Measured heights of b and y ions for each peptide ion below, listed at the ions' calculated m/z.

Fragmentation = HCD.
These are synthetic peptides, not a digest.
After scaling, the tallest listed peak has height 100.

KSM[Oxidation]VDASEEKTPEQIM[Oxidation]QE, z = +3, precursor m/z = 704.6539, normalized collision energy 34
* 993.419; 21 <b9>
* 864.377; 16 <b8>
* 845.404; 20 <b15^2>
* 788.862; 21 <b14^2>
* 735.334; 14 <b7>
* 724.832; 18 <b13^2>
* 660.311; 9 <b12^2>
* 648.302; 16 <b6>
* 611.785; 23 <b11^2>
* 577.265; 10 <b5>
* 462.238; 17 <b4>
* 423.154; 41 <y3>
* 276.119; 23 <y2>
* 216.134; 11 <b2>
* 148.060; 100 <y1>

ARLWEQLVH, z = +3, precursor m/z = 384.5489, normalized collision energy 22
* 784.410; 9 <b6>
* 656.352; 38 <b5>
* 625.330; 18 <y5>
* 540.801; 2 <y8^2>
* 527.309; 100 <b4>
* 496.288; 45 <y4>
* 392.709; 7 <b6^2>
* 368.229; 50 <y3>
* 341.230; 27 <b3>
* 328.679; 24 <b5^2>
* 313.169; 1 <y5^2>
* 264.158; 33 <b4^2>
* 255.145; 33 <y2>
* 248.648; 6 <y4^2>
* 228.146; 14 <b2>
* 184.618; 2 <y3^2>
* 156.077; 57 <y1>

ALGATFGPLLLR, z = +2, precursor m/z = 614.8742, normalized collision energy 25
* 1157.704; 1 <y11>
* 1054.630; 2 <b11>
* 1044.620; 86 <y10>
* 987.599; 13 <y9>
* 941.545; 3 <b10>
* 916.561; 91 <y8>
* 828.461; 2 <b9>
* 815.514; 88 <y7>
* 668.445; 100 <y6>
* 618.325; 6 <b7>
* 611.424; 40 <y5>
* 579.356; 8 <y11^2>
* 561.303; 15 <b6>
* 522.814; 10 <y10^2>
* 494.303; 3 <y9^2>
* 458.784; 8 <y8^2>
* 414.235; 21 <b5>
* 408.261; 3 <y7^2>
* 401.287; 5 <y3>
* 313.187; 28 <b4>
* 288.203; 12 <y2>
* 242.150; 36 <b3>
* 185.128; 35 <b2>
* 175.119; 7 <y1>

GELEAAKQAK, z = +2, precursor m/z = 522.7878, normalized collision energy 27
* 858.504; 22 <y8>
* 827.426; 7 <b8>
* 745.420; 63 <y7>
* 616.378; 63 <y6>
* 571.272; 5 <b6>
* 545.341; 26 <y5>
* 500.235; 11 <b5>
* 494.277; 5 <y9^2>
* 474.303; 7 <y4>
* 429.756; 100 <y8^2>
* 429.198; 6 <b4>
* 373.214; 7 <y7^2>
* 346.208; 12 <y3>
* 300.155; 25 <b3>
* 218.150; 13 <y2>
* 187.071; 26 <b2>
* 147.113; 25 <y1>

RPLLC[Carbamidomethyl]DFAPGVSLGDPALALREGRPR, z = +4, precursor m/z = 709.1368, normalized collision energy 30
* 1127.567; 13 <b10>
* 973.492; 90 <b8>
* 931.024; 68 <y18^2>
* 902.455; 30 <b7>
* 882.497; 30 <y17^2>
* 853.987; 13 <y16^2>
* 804.452; 92 <y15^2>
* 785.406; 7 <y22^3>
* 760.936; 28 <y14^2>
* 755.387; 36 <b6>
* 704.394; 86 <y13^2>
* 675.884; 11 <y12^2>
* 657.337; 5 <b12^2>
* 644.697; 4 <y19^3>
* 621.018; 100 <y18^3>
* 618.370; 96 <y11^2>
* 613.821; 5 <b11^2>
* 564.287; 7 <b10^2>
* 507.627; 4 <y14^3>
* 487.250; 20 <b8^2>
* 480.329; 5 <b4>
* 451.731; 11 <b7^2>
* 412.583; 9 <y11^3>
* 378.197; 7 <b6^2>
* 175.119; 10 <y1>

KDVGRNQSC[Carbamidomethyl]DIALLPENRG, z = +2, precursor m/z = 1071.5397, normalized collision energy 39
* 1344.658; 10 <y12>
* 1344.632; 10 <b12>
* 1257.626; 7 <y11>
* 1160.511; 25 <b10>
* 1097.595; 9 <y10>
* 1007.492; 7 <y18^2>
* 982.568; 66 <y9>
* 949.979; 100 <y17^2>
* 869.484; 26 <y8>
* 798.447; 18 <y7>
* 729.362; 5 <b13^2>
* 685.363; 29 <y6>
* 672.820; 11 <b12^2>
* 670.363; 9 <b6>
* 637.301; 21 <b11^2>
* 580.759; 34 <b10^2>
* 572.279; 83 <y5>
* 556.320; 6 <b5>
* 549.301; 5 <y10^2>
* 475.226; 5 <y4>
* 346.183; 73 <y3>
* 343.198; 7 <b3>
* 244.129; 6 <b2>
* 232.140; 11 <y2>